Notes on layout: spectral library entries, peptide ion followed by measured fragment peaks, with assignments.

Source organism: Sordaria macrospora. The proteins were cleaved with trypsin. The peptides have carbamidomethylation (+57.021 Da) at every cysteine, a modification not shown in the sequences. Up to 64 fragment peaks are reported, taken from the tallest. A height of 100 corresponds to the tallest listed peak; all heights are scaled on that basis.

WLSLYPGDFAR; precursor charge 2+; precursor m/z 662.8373
110.071;6% 120.081;33%[imm F] 129.102;8% 130.065;9% 130.086;2% 132.080;4% 136.076;17%[imm Y] 147.112;6%
159.091;37%[imm W] 170.059;6% 173.128;7%[int(LS-CO)] 175.086;5% 175.119;9%[y1] 187.086;7% 187.142;2% 198.128;1%
200.143;14% 201.122;6%[int(LS)] 227.153;5% 227.174;4% 230.077;11% 255.149;33% 270.107;2%[int(PGD)] 272.176;56%[a2]
283.142;6%[y5²⁺] 286.139;2% 296.196;2% 300.170;17%[b2] 301.840;4% 306.148;3% 324.169;2% 335.159;2%
350.148;2% 352.164;4% 364.185;3%[int(SLY)] 369.192;12%[b3-H2O] 387.201;11%[b3] 391.229;2% 393.223;24%[y3] 401.729;3%
419.227;3% 454.278;2% 455.266;2% 482.272;2%[b4-H2O] 566.272;2% 571.339;2% 645.300;4%[y6-NH3] 705.387;2%
710.399;2% 795.434;5% 801.437;2% 802.442;9% 808.349;2% 825.388;29%[y7] 843.428;2% 845.432;2%
937.983;2% 938.457;7% 939.478;17% 949.525;2% 992.497;3% 1025.504;37%[y9] 1026.507;100% 1139.593;17%
Confidence: very high